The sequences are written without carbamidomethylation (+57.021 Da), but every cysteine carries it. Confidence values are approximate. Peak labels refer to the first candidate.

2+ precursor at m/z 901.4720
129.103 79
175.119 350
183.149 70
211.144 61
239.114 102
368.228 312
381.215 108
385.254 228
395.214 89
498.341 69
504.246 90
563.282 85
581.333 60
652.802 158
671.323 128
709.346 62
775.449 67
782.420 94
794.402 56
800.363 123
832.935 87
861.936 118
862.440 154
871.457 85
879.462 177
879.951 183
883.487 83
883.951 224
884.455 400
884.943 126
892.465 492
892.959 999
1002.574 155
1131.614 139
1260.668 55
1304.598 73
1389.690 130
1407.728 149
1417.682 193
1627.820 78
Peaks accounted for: y1+ +R 175.119 | y3+ +PI 385.254 | y4+ +I 498.341 | y6+ +YN 775.449 | y8+ +QV 1002.574 | y9+ +E 1131.614 | y10+ +E 1260.668 | y11+ +F 1407.728 | y12++ +R 782.420 | y13++ +T 832.935 | b2+ +HT 239.114 | b3+ +R 395.214 | b5+ +FE 671.323 | b6+ +E 800.363 | b10+ 1304.598 | b10++ 652.802 | b11+ +I 1417.682 | b11++ 709.346 | b13+ +PI 1627.820 | y3-NH3+ 368.228 | a11+ 1389.690 | precursor-H2O++ 892.465 | precursor-NH3++ 892.959 | internal IP-CO 183.149 | internal IP 211.144
What it could be: {"HTRFEEQVYNIPIR": "secure, 99%"}
Elemental formula: C81H124N24O23 | Calculated monoisotopic mass: 1800.9271 Da | Matched intensity: 69% | Cleavages seen: 10 of 13 | From protein: Cadherin-17 (Cdh17, Q9R100) | Taxon: Mus musculus | Residues whose order the peaks leave open: Q7-V8, Y9-N10, P12-I13

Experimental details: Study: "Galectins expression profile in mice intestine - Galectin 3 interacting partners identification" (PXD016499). The sample analysed here came from Mus musculus. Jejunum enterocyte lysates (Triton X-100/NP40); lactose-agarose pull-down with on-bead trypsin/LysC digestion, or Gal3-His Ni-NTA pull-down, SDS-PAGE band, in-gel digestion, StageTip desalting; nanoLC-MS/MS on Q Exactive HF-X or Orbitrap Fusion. Sample details: strain: C57BL/6; material: jejunum enterocytes. Protein cleavage by trypsin. Precursor fragmentation: HCD.